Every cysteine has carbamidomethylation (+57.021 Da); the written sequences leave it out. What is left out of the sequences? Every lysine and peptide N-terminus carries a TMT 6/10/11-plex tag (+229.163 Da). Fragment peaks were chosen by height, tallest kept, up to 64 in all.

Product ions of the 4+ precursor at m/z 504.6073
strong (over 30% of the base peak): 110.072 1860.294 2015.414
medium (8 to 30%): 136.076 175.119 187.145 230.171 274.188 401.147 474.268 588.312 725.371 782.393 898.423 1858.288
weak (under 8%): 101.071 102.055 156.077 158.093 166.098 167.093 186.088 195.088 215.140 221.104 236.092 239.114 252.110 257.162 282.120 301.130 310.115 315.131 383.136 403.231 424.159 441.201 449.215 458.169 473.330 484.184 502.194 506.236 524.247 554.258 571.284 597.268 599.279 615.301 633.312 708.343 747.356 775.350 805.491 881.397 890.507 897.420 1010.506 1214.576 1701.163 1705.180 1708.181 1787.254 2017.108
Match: KAKVAKPK
Probability: 0.60
Annotated peaks:
- 230.171: whole tag
- 473.330: y2
- 2015.414: precursor

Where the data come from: Material from Homo sapiens was analysed. Recorded for this sample: strain: iPSC line with NKX2-1 GFP and SFTPC tdTomato reporters; material: iPSC-derived alveolar epithelial type 2 cells; genotype: doxycycline-inducible KRAS G12D in AAVS1; extract: whole proteome; tmt mix: doxycycline vs vehicle. The digest was prepared with trypsin. Recorded on Q Exactive HF-X. These are deconvoluted peaks, so an ion of higher charge, the precursor included, can appear at its 1+ m/z.